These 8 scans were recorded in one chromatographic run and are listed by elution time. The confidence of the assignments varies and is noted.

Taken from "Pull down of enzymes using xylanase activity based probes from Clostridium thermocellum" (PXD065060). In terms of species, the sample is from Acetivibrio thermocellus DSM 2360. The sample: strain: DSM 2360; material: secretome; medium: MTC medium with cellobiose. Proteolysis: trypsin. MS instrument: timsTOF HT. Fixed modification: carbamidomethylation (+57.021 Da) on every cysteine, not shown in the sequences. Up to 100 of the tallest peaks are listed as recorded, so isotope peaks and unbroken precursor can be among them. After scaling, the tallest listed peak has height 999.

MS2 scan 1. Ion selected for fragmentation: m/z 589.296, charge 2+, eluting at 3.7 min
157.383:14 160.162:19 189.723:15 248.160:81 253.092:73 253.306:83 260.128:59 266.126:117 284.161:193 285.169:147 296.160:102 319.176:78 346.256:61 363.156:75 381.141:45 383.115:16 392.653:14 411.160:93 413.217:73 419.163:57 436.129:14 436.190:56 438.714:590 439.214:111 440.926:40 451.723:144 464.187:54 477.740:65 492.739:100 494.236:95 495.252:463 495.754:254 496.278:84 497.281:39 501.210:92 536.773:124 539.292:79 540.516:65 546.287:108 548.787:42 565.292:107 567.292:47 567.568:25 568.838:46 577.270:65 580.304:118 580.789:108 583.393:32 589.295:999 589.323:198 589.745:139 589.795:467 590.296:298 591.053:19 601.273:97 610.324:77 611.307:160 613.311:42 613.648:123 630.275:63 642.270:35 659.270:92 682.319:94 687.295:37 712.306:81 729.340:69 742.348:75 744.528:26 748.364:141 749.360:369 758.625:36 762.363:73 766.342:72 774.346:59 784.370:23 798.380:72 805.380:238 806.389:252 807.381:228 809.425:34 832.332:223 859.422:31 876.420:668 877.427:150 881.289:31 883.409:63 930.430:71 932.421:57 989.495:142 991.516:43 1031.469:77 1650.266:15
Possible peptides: {"STLAGHDTFTK": "75%"}
Measured neutral mass: 1176.577 Da
Peak labels:
248.16	y2+
266.13	internal AGH
284.16	b3-H2O+
411.16	internal GHDT
438.71	y8++
439.21	y8++ M+1
495.25	y9++
495.75	y9++ M+1
496.28	y4+
497.28	y4+ M+1
501.21	internal HDTF
536.77	y10-H2O++
539.29	a6+
567.29	b6+
580.79	precursor-NH3++
589.30	precursor++
589.80	precursor++ M+1
590.30	precursor++ M+2
611.31	y5+
682.32	b7+
748.36	y6+
805.38	y7+
876.42	y8+
877.43	y8+ M+1
930.43	b9+
989.50	y9+
1031.47	b10+

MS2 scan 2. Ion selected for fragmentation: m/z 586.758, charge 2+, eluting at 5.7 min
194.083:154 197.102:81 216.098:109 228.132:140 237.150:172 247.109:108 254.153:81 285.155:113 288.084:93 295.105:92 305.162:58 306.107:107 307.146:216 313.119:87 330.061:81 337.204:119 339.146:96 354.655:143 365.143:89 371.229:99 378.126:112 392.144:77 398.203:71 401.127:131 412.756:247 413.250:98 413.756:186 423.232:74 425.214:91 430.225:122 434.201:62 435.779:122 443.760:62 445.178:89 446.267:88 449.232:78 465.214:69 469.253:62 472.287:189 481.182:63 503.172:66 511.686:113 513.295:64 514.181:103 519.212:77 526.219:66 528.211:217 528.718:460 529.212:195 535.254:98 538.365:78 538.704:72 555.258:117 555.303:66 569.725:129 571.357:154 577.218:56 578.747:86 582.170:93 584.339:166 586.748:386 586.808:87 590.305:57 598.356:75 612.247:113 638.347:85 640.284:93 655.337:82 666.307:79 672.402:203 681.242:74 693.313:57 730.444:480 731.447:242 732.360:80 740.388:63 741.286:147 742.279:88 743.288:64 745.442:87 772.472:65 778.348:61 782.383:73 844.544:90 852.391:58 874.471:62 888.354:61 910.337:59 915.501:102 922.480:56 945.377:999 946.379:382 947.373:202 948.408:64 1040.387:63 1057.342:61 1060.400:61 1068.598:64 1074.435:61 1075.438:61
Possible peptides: {"VQGFEDW(kyn)CK": "85%"}
Intensity explained: 20%; Taxon: Acetivibrio thermocellus; Measured neutral mass: 1171.501 Da; Residues the ladder does not order: V1-Q2, D6-W7, C8-K9
Peak labels:
228.13	b2+
285.16	b3+
307.15	y2+
392.14	internal FED
528.21	y8-H2O++
612.25	y4+
741.29	y5+
888.35	y6+
945.38	y7+
946.38	y7+ M+1

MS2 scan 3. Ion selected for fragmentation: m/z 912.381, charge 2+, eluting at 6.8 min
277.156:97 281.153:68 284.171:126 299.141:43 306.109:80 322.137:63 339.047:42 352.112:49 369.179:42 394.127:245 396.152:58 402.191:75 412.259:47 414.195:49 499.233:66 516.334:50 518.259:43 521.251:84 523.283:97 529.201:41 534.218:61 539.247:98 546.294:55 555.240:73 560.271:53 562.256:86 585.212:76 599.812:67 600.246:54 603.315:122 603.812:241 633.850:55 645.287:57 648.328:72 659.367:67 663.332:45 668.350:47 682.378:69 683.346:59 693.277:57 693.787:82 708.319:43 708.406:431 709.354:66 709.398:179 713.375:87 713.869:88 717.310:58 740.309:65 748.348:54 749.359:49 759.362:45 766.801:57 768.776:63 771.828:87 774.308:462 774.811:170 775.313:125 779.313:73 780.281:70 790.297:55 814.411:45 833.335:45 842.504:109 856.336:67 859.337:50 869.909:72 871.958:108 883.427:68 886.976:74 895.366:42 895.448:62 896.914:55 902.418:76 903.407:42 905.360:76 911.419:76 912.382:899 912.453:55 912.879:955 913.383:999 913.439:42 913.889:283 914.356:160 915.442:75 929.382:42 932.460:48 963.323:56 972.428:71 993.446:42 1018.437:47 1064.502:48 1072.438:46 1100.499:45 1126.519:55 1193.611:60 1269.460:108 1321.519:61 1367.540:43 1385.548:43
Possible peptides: {"LYYN(deam)DYNEYWDHK": "30%"}
Measured neutral mass: 1822.747 Da
Peak labels:
277.16	b2+
284.17	y2+
555.24	b4+
748.35	y5+
774.31	y11++
774.81	y11++ M+1
775.31	y11++ M+2
833.34	b6+
912.38	precursor++
912.88	precursor++ M+1
913.38	precursor++ M+2
913.89	precursor++ M+3
929.38	b7-H2O+
1367.54	y10-NH3+

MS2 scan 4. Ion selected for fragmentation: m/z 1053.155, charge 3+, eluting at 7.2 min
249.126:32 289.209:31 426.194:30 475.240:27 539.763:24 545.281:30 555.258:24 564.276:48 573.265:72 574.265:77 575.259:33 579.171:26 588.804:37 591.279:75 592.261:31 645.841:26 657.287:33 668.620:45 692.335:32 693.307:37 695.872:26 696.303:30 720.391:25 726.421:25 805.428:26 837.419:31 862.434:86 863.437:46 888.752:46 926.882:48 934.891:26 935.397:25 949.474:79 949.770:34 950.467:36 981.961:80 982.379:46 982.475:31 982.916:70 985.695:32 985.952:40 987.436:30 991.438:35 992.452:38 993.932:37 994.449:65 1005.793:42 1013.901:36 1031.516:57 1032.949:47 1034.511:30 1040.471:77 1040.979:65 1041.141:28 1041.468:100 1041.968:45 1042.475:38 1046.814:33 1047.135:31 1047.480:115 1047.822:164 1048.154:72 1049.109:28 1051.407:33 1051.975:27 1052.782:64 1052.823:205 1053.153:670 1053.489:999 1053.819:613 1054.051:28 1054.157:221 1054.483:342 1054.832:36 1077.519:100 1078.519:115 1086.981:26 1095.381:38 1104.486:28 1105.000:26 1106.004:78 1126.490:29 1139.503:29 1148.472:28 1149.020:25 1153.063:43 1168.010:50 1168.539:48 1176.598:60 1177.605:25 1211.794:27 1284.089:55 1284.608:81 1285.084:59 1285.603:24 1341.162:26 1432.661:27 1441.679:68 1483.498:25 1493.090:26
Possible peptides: {"EFN(deam)SITCENEMKPDATLVQSGSTNTNIR": "45%", "EFNSITCENEMKPDATLVQSGSTNTNIR as its M+1 isotope": "20%"}
Deamidation and a 13C precursor both add about 1 Da.
Measured neutral mass: 3156.443 Da
Peak labels, assuming the first:
249.13	a2+
475.24	y9++
588.80	y11++
592.26	b5+
693.31	b6+
695.87	y13++
805.43	y7+
837.42	y16++
862.43	y8+
863.44	y8+ M+1
934.89	b16++
935.40	b16++ M+1
949.47	y9+
982.38	b8+
982.92	b17-NH3++
991.44	b17++
1031.52	y19++
1047.14	precursor-H2O+++
1047.48	precursor-NH3+++
1047.82	precursor-NH3+++ M+1
1048.15	precursor-NH3+++ M+2
1053.15	precursor+++
1053.49	precursor+++ M+1
1053.82	precursor+++ M+2
1054.16	precursor+++ M+3
1077.52	y10+
1078.52	y10+ M+1
1139.50	b20-H2O++
1153.06	y21++
1168.01	b21-H2O++
1176.60	y11+
1177.61	y11+ M+1
1432.66	y26-NH3++

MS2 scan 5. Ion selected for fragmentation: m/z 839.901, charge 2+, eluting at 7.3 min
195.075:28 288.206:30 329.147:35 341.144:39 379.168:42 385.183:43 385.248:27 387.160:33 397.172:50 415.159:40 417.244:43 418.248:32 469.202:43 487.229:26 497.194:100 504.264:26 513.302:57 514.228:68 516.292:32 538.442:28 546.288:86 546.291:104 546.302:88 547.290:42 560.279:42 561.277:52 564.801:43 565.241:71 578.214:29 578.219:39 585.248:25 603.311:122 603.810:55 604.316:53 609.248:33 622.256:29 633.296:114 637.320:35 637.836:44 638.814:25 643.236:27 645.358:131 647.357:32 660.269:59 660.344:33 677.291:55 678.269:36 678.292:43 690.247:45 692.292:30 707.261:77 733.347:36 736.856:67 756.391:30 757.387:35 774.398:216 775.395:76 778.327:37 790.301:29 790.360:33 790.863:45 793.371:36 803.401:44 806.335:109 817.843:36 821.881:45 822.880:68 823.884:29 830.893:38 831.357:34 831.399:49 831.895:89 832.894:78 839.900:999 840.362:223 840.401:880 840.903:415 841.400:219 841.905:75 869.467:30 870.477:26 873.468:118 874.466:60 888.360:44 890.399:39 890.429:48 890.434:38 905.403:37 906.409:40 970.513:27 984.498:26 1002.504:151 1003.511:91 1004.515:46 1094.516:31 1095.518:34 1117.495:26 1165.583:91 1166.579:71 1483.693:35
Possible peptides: {"VN(deam)GNQYEVEVEEIR": "75%", "VNGNQ(deam)YEVEVEEIR": "15%", "VNGN(deam)QYEVEVEEIR": "10%"}
Positional isomers that this scan does not fully resolve.
Taxon: Acetivibrio thermocellus; Measured neutral mass: 1677.787 Da
Peak labels, assuming the first:
288.21	y2+
415.16	internal N(deam)GNQ
417.24	y3+
497.19	b5-NH3+
514.23	b5+
546.29	y4+
547.29	y4+ M+1
638.81	y10-NH3++
645.36	y5+
660.27	b6-NH3+
677.29	b6+
678.29	b6+ M+1
756.39	y6-H2O+
757.39	y6-NH3+
774.40	y6+
775.40	y6+ M+1
790.36	y13++
790.86	y13++ M+1
806.34	b7+
830.89	precursor-H2O++
831.40	precursor-NH3++
831.90	precursor-NH3++ M+1
839.90	precursor++
840.40	precursor++ M+1
840.90	precursor++ M+2
841.40	precursor++ M+3
873.47	y7+
874.47	y7+ M+1
888.36	b8-NH3+
905.40	b8+
906.41	b8+ M+1
984.50	y8-H2O+
1002.50	y8+
1003.51	y8+ M+1
1004.52	y8+ M+2
1165.58	y9+
1166.58	y9+ M+1

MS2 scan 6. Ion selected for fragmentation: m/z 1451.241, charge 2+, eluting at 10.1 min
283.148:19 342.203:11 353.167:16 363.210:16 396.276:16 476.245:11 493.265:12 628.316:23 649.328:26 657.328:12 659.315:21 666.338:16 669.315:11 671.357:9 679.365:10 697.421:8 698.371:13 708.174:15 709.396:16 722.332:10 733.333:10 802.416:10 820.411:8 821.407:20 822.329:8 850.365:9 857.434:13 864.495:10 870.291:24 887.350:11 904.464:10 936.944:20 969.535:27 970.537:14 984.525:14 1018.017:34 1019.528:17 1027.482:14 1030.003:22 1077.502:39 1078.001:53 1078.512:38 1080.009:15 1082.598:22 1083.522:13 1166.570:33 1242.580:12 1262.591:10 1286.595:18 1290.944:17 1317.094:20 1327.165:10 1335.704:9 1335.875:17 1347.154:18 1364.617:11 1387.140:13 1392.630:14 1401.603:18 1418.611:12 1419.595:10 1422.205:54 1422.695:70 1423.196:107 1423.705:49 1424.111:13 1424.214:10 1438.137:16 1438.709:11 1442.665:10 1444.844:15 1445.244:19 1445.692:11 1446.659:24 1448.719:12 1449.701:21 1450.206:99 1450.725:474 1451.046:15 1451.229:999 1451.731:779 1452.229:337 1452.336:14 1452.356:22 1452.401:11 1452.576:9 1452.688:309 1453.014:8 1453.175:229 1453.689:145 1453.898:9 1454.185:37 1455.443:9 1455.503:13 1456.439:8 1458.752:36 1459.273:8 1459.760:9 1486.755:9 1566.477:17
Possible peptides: {"IVELDSAQIIPTKDDYDFFITNTNK as its M+1 isotope": "55%"}
Measured neutral mass: 2900.467 Da (M+1 peak)
Peak labels:
342.20	b3+
476.25	y4+
820.41	y7-NH3+
821.41	y7-NH3+ M+1
969.54	b9+
970.54	b9+ M+1
984.53	y8+
1082.60	b10+
1262.59	y10+

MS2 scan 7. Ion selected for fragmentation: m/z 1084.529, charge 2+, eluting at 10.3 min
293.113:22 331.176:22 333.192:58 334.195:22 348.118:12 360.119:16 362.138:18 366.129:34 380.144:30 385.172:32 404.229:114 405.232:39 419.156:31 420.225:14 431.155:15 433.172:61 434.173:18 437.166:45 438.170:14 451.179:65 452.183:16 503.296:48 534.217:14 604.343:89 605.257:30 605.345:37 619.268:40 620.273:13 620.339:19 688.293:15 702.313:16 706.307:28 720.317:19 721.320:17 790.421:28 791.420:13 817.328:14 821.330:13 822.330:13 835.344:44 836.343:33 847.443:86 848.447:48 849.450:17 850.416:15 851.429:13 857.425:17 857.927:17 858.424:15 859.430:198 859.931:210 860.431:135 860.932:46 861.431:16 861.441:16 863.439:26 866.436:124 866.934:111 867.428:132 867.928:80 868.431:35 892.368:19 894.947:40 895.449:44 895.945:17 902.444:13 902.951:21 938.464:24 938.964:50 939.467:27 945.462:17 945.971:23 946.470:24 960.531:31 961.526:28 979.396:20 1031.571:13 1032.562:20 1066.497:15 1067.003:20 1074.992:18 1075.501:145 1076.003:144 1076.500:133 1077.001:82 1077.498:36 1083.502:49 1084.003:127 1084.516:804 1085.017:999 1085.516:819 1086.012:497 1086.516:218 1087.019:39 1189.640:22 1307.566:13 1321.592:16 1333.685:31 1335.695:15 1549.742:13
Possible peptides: unassigned
Measured neutral mass: 2167.043 Da

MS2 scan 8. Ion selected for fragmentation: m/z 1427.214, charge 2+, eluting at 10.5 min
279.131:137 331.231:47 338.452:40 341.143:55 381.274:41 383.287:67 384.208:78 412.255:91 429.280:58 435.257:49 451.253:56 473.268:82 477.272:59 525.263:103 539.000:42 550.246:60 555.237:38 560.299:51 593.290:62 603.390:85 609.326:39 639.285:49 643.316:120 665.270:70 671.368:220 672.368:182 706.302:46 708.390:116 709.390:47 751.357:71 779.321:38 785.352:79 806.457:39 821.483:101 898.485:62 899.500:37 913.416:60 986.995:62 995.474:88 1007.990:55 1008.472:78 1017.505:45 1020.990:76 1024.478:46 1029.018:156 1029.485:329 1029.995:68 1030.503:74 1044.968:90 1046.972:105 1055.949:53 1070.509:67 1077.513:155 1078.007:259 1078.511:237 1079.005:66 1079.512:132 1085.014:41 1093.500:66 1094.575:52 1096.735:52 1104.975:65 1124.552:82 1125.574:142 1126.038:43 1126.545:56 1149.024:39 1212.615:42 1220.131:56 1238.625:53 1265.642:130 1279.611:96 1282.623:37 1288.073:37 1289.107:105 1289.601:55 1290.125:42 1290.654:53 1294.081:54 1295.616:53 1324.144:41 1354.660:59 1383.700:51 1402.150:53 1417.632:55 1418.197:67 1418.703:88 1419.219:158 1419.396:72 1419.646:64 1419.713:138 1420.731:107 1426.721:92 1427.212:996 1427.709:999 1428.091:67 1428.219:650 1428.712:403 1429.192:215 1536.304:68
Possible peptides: {"YITIDYGSVLSAENN(deam)GGISLNPENLAK": "50%", "YITIDYGSVLSAEN(deam)NGGISLNPENLAK": "15%", "YITIDYGSVLSAENNGGISLNPENLAK as its M+1 isotope": "5%"}
Deamidation and a 13C precursor both add about 1 Da.
Measured neutral mass: 2852.413 Da
Peak labels, assuming the first:
331.23	y3+
473.27	b4-H2O+
671.37	y6+
672.37	y6+ M+1
751.36	b6-H2O+
898.49	y8+
913.42	b8+
1124.55	y22++
1125.57	b10+
1212.62	b11+
1238.63	y24++
1265.64	b12-H2O+
1289.11	y25++
1289.60	y25++ M+1
1418.20	precursor-H2O++
1418.70	precursor-H2O++ M+1
1427.21	precursor++
1427.71	precursor++ M+1
1428.22	precursor++ M+2
1428.71	precursor++ M+3